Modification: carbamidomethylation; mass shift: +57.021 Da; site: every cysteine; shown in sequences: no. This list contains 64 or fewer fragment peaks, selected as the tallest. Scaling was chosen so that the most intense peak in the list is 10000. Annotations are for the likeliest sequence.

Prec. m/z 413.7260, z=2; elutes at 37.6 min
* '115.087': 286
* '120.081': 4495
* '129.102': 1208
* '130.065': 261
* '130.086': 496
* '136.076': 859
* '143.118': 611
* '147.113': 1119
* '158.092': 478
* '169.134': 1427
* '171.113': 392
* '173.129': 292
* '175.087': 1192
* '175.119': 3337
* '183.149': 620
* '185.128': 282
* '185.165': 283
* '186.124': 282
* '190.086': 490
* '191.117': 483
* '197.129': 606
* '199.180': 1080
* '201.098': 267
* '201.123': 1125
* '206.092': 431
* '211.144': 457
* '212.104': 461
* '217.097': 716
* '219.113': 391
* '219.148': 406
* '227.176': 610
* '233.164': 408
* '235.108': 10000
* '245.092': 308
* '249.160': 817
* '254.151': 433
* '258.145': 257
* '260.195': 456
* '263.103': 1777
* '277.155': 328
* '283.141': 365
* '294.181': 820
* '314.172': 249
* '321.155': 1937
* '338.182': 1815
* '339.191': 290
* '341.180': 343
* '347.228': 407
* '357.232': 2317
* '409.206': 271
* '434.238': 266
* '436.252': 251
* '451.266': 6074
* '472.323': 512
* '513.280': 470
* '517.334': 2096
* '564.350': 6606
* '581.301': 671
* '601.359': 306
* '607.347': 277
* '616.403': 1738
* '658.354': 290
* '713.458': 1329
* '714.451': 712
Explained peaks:
175.119,y1 +R
338.182,y2 +Y
451.266,y3 +I
564.350,y4 +I
263.103,b2 +DF
158.092,y1-17
321.155,y2-17
434.238,y3-17
245.092,b2-18
235.108,a2
199.180,internal-II-28
227.176,internal-II
249.160,internal-IY-28
277.155,internal-IY
120.081,imm F
136.076,imm Y
Proposed peptide: DFIIYR (fairly confident)
Mods: none
Formula: C40H59N9O10
Bonds covered: 4 of 5

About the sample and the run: Sample details: run type: standard. Frag. method: HCD. Material: synthetic peptides.